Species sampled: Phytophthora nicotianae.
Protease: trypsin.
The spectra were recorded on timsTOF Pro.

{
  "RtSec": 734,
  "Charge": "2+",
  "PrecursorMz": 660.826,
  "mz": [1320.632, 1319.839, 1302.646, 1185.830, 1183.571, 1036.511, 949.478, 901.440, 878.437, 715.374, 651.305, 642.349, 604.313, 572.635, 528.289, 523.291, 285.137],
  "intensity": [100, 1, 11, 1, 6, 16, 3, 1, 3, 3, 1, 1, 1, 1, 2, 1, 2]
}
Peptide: HFSAYSQEVPR
Estimated confidence: almost certain
Molecular formula: C59H85N17O18 | Calculated monoisotopic mass: 1319.6258 Da | Matched intensity: 86% | Cleavages seen: 5 of 10 | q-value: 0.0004
Annotation: 285.137 [b2], 715.374 [y6], 878.437 [y7], 949.478 [y8], 1036.511 [y9], 1183.571 [y10], 1320.632 [precursor]